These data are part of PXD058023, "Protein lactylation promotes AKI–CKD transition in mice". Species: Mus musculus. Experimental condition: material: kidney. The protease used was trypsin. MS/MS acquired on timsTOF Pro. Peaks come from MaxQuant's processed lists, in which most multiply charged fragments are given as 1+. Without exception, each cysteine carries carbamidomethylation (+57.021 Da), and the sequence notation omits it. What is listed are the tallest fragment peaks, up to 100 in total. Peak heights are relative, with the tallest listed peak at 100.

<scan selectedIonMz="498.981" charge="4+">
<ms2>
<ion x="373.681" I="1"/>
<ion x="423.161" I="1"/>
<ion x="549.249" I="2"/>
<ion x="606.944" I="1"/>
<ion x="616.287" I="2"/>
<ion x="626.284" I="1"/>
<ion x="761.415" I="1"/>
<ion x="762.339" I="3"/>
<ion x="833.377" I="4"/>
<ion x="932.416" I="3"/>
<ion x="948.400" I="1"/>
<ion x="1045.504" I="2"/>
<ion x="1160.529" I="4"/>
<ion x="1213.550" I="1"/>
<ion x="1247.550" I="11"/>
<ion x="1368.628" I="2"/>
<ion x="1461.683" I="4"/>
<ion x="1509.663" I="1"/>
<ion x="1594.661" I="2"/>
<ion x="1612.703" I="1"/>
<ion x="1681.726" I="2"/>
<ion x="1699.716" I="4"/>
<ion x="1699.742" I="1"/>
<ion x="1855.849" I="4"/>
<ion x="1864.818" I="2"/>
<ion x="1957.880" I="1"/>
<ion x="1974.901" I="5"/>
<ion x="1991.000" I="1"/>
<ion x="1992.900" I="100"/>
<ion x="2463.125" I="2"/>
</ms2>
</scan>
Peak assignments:
y6+ 762.339
y7+ +A 833.377
y8+ +D 948.400
y11+ +GEI 1247.550
y12+ +K(hib) 1461.683
y15+ +QEH 1855.849
b5++ 373.681
b7+ +GE 932.416
b8+ +I 1045.504
b9+ +D 1160.529
b10++ +A 616.287
b11+ +H 1368.628
b13+ +ED 1612.703
b10-H2O+ 1213.550
b14-H2O+ 1681.726
parent+ 1992.900
Proposed peptides:
1. HQEHK(hib)GEIDAHEDSFK [90%]
Modifications: hydroxyisobutyrylation on K5; Chemical formula: C85H125N25O31; Matched intensity: 85%; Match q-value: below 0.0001; Source protein: Spectrin alpha chain, non-erythrocytic 1 (Sptan1, P16546); Position in protein: 403-418; Neutral mass: 1991.895 Da; Residues whose order the peaks leave open: Q2-H4, G6-E7, E12-D13, S14-K16